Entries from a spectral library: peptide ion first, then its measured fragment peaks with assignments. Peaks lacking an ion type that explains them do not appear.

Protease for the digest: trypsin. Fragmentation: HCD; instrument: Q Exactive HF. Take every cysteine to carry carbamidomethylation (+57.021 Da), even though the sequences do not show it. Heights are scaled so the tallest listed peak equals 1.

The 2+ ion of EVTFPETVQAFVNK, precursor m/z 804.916
#1 120.081[0.349] "F immonium"
#2 129.103[0.167] "y1-H2O"
#3 147.113[0.057] "y1"
#4 199.107[0.052] "internal PE-CO"
#5 201.123[0.398] "a2"
#6 211.108[0.170] "b2-H2O"
#7 221.128[0.146] "internal TF-CO"
#8 227.103[0.111] "internal PE"
#9 229.118[0.222] "b2"
#10 244.128[0.052] "y2-NH3"
#11 247.144[0.042] "internal FV"
#12 249.123[0.039] "internal TF"
#13 261.156[0.131] "y2"
#14 310.140[0.082] "internal PET-H2O"
#15 312.155[0.577] "b3-H2O"
#16 328.150[0.058] "internal PET"
#17 330.165[0.191] "b3"
#18 347.171[0.046] "internal QAF"
#19 360.223[0.082] "y3"
#20 427.220[0.088] "internal PETV"
#21 459.229[0.057] "b4-H2O"
#22 507.295[0.169] "y4"
#23 555.279[0.067] "internal PETVQ"
#24 557.802[0.044] "y10-H2O++"
#25 566.801[0.264] "y10++"
#26 578.329[0.154] "y5"
#27 626.318[0.138] "internal PETVQA"
#28 689.366[0.084] "y6-NH3"
#29 706.391[0.145] "y6"
#30 906.509[0.204] "y8"
#31 1035.549[0.138] "y9"
#32 1115.582[0.048] "y10-NH3"
#33 1132.599[1.000] "y10"
#34 1279.672[0.060] "y11"
#35 1380.707[0.098] "y12"
Certainty: 99%

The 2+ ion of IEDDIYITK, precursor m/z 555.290
#1 129.102[0.312] "y1-H2O"
#2 130.086[0.174] "y1-NH3"
#3 136.076[0.264] "Y immonium"
#4 147.112[0.383] "y1"
#5 201.123[0.447] "internal DI-CO"
#6 215.139[1.000] "a2"
#7 229.118[0.667] "internal DI"
#8 230.150[0.186] "y2-H2O"
#9 243.133[0.484] "b2"
#10 248.160[0.463] "y2"
#11 344.144[0.592] "internal DDI"
#12 360.104[0.119] "internal EDD"
#13 361.244[0.479] "y3"
#14 445.191[0.113] "a4"
#15 455.179[0.228] "b4-H2O"
#16 473.190[0.214] "b4"
#17 507.210[0.378] "internal DDIY"
#18 524.310[0.386] "y4"
#19 637.391[0.188] "y5"
#20 752.420[0.205] "y6"
#21 850.423[0.127] "y7-NH3"
#22 867.447[0.712] "y7"
#23 978.488[0.172] "y8-H2O"
#24 996.491[0.446] "y8"
Certainty: 99%

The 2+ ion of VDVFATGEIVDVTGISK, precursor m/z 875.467
#1 120.080[0.317] "F immonium"
#2 129.102[0.127] "y1-H2O"
#3 147.113[0.108] "y1"
#4 187.073[0.128] "internal GE"
#5 187.107[0.141] "a2"
#6 215.102[0.697] "b2"
#7 219.113[0.270] "internal FA"
#8 219.149[0.230] "internal VF-CO"
#9 234.145[0.208] "y2"
#10 247.144[0.232] "internal VF"
#11 286.177[0.130] "a3"
#12 314.170[0.906] "b3"
#13 318.182[0.132] "internal VFA"
#14 362.171[0.383] "internal DVF"
#15 373.172[0.145] "internal DVTG"
#16 404.253[0.360] "y4"
#17 461.244[0.141] "b4"
#18 505.296[0.607] "y5"
#19 604.370[0.467] "y6"
#20 615.304[0.143] "b6-H2O"
#21 719.396[0.469] "y7"
#22 818.465[0.641] "y8"
#23 914.465[0.147] "b9-H2O"
#24 931.554[0.507] "y9"
#25 1060.585[0.157] "y10"
#26 1117.611[0.914] "y11"
#27 1218.656[1.000] "y12"
#28 1271.678[0.245] "y13-H2O"
#29 1289.706[0.654] "y13"
#30 1436.768[0.333] "y14"
Certainty: 99%

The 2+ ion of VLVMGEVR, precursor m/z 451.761
#1 175.119[0.223] "y1"
#2 185.165[0.778] "a2"
#3 201.123[0.433] "internal EV-CO"
#4 213.160[0.465] "b2"
#5 229.118[0.156] "internal EV"
#6 257.162[0.042] "y2-NH3"
#7 274.187[0.248] "y2"
#8 286.141[0.040] "internal GEV"
#9 312.230[0.040] "b3"
#10 318.110[0.041] "internal MGE"
#11 417.181[0.039] "internal VMGE"
#12 460.251[0.365] "y4"
#13 591.290[0.679] "y5"
#14 690.360[1.000] "y6"
#15 803.443[0.188] "y7"
Certainty: 99%

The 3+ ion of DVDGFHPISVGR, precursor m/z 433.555
#1 120.081[0.197] "F immonium"
#2 173.128[0.092] "internal IS-CO"
#3 175.118[0.084] "y1"
#4 187.108[1.000] "a2"
#5 201.123[0.027] "internal IS"
#6 215.102[0.062] "b2"
#7 232.141[0.045] "y2"
#8 314.693[0.083] "y6++"
#9 342.156[0.049] "internal GFH"
#10 374.217[0.044] "y7-H2O++"
#11 383.221[0.118] "y7++"
#12 418.240[0.101] "y4"
#13 457.183[0.091] "internal DGFH"
#14 485.265[0.036] "y9++"
#15 531.327[0.069] "y5"
#16 542.782[0.100] "y10++"
#17 611.355[0.047] "y6-NH3"
#18 628.378[0.997] "y6"
#19 765.437[0.080] "y7"
Certainty: 99%